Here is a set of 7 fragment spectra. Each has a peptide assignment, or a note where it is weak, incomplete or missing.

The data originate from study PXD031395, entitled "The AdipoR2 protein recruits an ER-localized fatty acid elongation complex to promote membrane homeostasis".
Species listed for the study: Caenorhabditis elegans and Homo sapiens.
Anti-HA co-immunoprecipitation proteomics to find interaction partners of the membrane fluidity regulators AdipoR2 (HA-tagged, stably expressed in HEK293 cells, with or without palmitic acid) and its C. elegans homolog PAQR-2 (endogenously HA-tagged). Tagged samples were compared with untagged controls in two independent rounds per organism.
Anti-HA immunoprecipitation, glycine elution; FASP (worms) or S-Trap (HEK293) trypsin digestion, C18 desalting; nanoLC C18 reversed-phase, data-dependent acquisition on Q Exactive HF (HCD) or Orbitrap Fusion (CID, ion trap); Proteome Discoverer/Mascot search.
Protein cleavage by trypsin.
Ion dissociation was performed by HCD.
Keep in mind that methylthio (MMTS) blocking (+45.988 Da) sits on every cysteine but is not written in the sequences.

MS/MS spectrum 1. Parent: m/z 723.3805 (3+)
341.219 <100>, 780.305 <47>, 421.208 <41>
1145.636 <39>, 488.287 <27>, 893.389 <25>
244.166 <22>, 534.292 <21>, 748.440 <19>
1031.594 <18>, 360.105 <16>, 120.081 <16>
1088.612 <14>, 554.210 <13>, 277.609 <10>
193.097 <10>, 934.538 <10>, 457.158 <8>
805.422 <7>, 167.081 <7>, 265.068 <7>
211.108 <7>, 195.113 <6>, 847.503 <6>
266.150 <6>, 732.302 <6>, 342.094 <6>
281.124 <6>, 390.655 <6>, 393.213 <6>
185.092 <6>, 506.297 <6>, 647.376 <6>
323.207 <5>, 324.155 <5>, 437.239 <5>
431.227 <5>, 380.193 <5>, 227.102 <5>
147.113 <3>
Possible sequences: {"VPPCAAPDLLGGPSVFIFPPK": 0.99}
Theoretical neutral mass: 2167.1210 Da | Neutral mass: 2167.120 Da
Explained peaks: 341.219 y3; 1145.636 y11; 488.287 y4; 244.166 y2; 748.440 y6; 1031.594 y9; 120.081 immonium F; 1088.612 y10; 934.538 y8; 167.081 internal-PS-H2O; 195.113 internal-PP; 847.503 y7; 185.092 internal-PS; 323.207 y3-H2O; 431.227 internal-PSVF; 147.113 y1

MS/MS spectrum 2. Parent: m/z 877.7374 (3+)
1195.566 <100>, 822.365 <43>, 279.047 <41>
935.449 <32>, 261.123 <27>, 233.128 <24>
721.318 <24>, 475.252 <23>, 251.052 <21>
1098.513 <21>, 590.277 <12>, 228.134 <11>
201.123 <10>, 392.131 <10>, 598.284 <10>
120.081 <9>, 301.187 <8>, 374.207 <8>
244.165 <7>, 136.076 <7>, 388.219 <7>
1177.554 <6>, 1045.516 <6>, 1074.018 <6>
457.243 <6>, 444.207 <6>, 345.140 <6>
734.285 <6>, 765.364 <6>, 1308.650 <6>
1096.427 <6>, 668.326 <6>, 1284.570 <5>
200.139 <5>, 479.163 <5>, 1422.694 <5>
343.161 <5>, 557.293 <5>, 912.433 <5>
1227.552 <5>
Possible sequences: {"CELSSSVQTDINLPYLTMDSSGPK": 0.99}
Theoretical neutral mass: 2630.1914 Da | Neutral mass: 2630.190 Da
Explained peaks: 1195.566 y11; 822.365 y8; 279.047 b2; 935.449 y9; 261.123 internal-PY; 233.128 internal-PY-CO; 721.318 y7; 475.252 y5; 251.052 a2; 1098.513 y10; 590.277 y6; 228.134 internal-VQ; 201.123 internal-LS; 392.131 b3; 598.284 y11^2+; 301.187 y3; 374.207 internal-LPY; 244.165 y2; 136.076 immonium Y; 388.219 y4; 1177.554 y11-H2O; 457.243 y5-H2O; 444.207 internal-VQTD; 345.140 internal-QTD; 734.285 b7-H2O; 1308.650 y12; 1096.427 b10; 200.139 internal-VQ-CO; 479.163 b4; 1422.694 y13; 343.161 internal-DIN

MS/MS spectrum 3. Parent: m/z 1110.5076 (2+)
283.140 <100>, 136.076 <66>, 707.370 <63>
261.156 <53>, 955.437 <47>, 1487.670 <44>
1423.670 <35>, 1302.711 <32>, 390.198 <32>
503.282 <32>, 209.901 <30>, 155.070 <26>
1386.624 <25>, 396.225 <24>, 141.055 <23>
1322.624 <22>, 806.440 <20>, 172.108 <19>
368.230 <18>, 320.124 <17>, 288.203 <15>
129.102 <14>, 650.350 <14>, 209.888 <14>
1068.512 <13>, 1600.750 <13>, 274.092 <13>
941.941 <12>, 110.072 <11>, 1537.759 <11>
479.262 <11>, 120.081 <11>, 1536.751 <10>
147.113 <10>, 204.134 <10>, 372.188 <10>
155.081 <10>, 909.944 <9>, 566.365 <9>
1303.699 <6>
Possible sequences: {"SSYPGQITGNM[Oxidation]ICVGFLEGGK": 0.99}
Theoretical neutral mass: 2219.0061 Da | Neutral mass: 2219.001 Da
Explained peaks: 283.140 internal-PGQ; 136.076 immonium Y; 707.370 y7; 261.156 y3; 955.437 y9; 1487.670 y14; 1423.670 y14-CH4SO; 390.198 y4; 503.282 y5; 1386.624 y13; 396.225 internal-PGQI; 1322.624 y13-CH4SO; 806.440 y8; 320.124 b3-H2O; 129.102 y1-H2O; 650.350 y6; 1068.512 y10; 1600.750 y15; 941.941 y18^2+; 1537.759 y15-CH4SO M+1; 120.081 immonium F; 1536.751 y15-CH4SO; 147.113 y1; 204.134 y2; 372.188 y4-H2O; 155.081 internal-PG; 909.944 y18-CH4SO^2+

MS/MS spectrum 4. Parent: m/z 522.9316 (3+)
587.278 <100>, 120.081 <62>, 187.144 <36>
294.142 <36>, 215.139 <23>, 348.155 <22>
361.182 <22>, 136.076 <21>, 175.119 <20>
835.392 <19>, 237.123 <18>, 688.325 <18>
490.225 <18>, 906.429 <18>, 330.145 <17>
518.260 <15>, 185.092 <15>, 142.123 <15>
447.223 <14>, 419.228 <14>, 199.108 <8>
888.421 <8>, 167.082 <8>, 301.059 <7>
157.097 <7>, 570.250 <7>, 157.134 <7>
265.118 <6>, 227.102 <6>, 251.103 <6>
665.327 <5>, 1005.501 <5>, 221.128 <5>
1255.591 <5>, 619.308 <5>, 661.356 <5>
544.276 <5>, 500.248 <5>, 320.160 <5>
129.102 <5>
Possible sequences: {"ITPSYVAFTPEGER": 0.99}
Theoretical neutral mass: 1565.7726 Da | Neutral mass: 1565.773 Da
Explained peaks: 587.278 y5; 120.081 immonium F; 187.144 a2; 294.142 y5^2+; 215.139 b2; 348.155 internal-PSY; 361.182 y3; 136.076 immonium Y; 175.119 y1; 835.392 y7; 688.325 y6; 490.225 y4; 906.429 y8; 330.145 internal-PSY-H2O; 518.260 internal-PSYVA; 185.092 internal-PS; 447.223 internal-PSYV; 419.228 internal-VAFT; 199.108 internal-TP; 888.421 y8-H2O; 167.082 internal-PS-H2O; 157.097 internal-PS-CO; 570.250 y5-NH3; 227.102 internal-PE; 251.103 internal-SY; 665.327 internal-PSYVAF; 1005.501 y9; 1255.591 y11; 661.356 b6; 544.276 b5-H2O; 320.160 internal-AFT

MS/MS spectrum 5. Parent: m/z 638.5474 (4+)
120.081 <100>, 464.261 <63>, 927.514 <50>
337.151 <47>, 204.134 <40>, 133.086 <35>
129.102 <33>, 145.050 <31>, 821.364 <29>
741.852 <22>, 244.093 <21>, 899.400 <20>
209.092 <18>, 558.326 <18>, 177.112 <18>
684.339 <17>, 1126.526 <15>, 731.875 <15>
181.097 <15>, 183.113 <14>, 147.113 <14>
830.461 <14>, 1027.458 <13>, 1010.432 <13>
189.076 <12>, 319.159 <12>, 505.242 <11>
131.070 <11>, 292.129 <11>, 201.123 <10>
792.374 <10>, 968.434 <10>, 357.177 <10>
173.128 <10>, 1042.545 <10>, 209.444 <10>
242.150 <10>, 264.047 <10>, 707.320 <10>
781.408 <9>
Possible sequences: {"KTQTVCNFTDGALVQHQEWDGK": 0.99}
Theoretical neutral mass: 2550.1631 Da | Neutral mass: 2550.160 Da
Explained peaks: 120.081 immonium F; 204.134 y2; 129.102 y1-H2O; 821.364 b7; 741.852 y13^2+; 244.093 internal-DGA; 899.400 y7; 558.326 b5; 684.339 y12^2+; 1126.526 y9; 183.113 internal-TV-H2O; 147.113 y1; 1027.458 y8; 1010.432 y8-NH3; 319.159 y3; 505.242 y4; 201.123 internal-TV; 792.374 y14^2+; 968.434 b8; 357.177 internal-DGAL; 173.128 internal-TV-CO; 242.150 internal-GAL; 264.047 internal-CN; 707.320 b6

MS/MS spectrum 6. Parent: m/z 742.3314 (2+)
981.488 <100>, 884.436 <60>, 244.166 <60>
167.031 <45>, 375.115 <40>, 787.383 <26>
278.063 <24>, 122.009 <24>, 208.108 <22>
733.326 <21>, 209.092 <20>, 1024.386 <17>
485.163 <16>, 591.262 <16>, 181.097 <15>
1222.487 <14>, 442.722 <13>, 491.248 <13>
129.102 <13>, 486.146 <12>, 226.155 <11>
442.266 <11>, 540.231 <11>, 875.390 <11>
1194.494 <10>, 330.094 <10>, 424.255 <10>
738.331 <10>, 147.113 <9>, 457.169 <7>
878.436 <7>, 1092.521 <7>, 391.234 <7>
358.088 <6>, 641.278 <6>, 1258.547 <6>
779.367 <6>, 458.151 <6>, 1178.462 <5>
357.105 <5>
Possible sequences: {"QPCQPPPVCPTPK": 0.99}
Theoretical neutral mass: 1482.6492 Da | Neutral mass: 1482.648 Da
Explained peaks: 981.488 y9; 884.436 y8; 244.166 y2; 375.115 b3; 787.383 y7; 278.063 internal-CQ; 208.108 b2-H2O; 733.326 p-H2O^2+; 209.092 b2-NH3; 1024.386 b9-H2O; 485.163 b4-H2O; 591.262 y5; 1222.487 b11-H2O; 442.722 y8^2+; 491.248 y9^2+; 129.102 y1-H2O; 486.146 b4-NH3; 226.155 y2-H2O; 442.266 y4; 540.231 internal-PPPVC; 875.390 b8-H2O; 424.255 y4-H2O; 147.113 y1; 1092.521 y10-NH3; 391.234 internal-PPPV; 358.088 b3-NH3; 641.278 internal-PPVCPT; 1258.547 y11; 357.105 b3-H2O

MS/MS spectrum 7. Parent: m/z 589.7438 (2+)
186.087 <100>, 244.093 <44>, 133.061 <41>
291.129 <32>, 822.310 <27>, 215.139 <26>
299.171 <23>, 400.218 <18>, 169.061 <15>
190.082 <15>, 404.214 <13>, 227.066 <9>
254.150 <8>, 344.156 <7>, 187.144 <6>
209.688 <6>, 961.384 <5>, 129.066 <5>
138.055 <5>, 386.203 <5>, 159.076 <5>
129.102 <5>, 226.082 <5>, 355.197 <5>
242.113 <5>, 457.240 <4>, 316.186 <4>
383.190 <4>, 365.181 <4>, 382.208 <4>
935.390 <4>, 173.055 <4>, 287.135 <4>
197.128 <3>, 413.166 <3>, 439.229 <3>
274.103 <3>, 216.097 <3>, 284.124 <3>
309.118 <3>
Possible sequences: {"DQLPADECNK": 0.60}
Neutral mass: 1177.473 Da
Explained peaks: 244.093 b2; 822.310 y7; 227.066 b2-NH3; 129.102 y1-H2O; 226.082 b2-H2O; 935.390 y8; 216.097 a2